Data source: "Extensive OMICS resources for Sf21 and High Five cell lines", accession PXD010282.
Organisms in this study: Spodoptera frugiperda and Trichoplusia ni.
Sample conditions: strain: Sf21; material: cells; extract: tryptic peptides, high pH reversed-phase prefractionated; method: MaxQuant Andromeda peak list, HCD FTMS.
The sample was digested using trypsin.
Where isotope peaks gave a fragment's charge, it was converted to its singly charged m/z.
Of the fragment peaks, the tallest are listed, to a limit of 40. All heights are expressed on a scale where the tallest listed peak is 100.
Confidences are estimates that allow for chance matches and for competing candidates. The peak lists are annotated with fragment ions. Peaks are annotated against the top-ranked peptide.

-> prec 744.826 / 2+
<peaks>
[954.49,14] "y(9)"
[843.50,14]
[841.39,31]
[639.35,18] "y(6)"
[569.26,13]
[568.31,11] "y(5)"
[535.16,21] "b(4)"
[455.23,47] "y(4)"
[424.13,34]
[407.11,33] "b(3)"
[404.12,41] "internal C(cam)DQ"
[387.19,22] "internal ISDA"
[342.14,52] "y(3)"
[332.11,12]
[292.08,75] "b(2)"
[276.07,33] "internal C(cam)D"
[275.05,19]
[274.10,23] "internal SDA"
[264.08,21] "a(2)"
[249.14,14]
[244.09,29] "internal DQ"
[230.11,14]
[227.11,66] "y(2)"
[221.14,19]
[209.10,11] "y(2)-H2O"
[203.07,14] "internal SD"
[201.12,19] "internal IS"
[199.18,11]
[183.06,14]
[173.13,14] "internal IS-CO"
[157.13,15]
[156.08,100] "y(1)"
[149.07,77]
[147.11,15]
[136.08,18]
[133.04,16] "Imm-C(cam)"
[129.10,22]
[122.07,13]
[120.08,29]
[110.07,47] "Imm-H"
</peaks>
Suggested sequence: MC(cam)DQISDAILDAH
Probability: 99%
Modified residues: carbamidomethylation on C2
Intensity explained: 65%
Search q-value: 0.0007